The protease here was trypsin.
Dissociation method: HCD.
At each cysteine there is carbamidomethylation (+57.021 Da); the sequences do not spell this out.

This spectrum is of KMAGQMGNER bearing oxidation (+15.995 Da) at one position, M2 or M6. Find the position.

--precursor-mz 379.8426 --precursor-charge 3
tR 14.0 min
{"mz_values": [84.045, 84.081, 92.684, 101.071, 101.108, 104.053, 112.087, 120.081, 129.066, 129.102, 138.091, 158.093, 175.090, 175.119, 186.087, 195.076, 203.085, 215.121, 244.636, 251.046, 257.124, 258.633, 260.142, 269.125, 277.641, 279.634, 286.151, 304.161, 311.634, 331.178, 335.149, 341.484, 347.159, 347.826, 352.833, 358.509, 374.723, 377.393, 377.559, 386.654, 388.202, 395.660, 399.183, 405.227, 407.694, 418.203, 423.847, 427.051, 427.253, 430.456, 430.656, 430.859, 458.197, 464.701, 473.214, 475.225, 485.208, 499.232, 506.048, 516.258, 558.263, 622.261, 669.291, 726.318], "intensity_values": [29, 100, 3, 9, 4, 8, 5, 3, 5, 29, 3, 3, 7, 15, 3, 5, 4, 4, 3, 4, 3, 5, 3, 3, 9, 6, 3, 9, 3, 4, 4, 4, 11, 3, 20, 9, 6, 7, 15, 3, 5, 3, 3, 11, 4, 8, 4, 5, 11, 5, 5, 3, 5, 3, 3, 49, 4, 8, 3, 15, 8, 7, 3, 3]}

b4 at 388.202, b5 at 516.258 and y5 at 622.261 will fit M6 but will not fit M2. M6 bears the modification, and the peptide is KMAGQM[+15.9949]GNER.

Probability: 99%
Fragment ions: 84.045 (immonium E-H2O), 84.081 (immonium K-NH3), 101.071 (immonium Q), 101.108 (a1), 104.053 (immonium M), 112.087 (immonium R-NH3), 158.093 (y1-NH3), 175.119 (y1), 257.124 (int AGQ), 258.633 (b5++), 260.142 (b2), 279.634 (y5-CH4SO++), 286.151 (y2-H2O), 304.161 (y2), 311.634 (y5++), 331.178 (b3), 358.509 (precursor-CH4SO+++), 388.202 (b4), 395.660 (y7-NH3++), 418.203 (y3), 458.197 (y4-NH3), 475.225 (y4), 499.232 (b5-NH3), 516.258 (b5), 558.263 (y5-CH4SO), 622.261 (y5)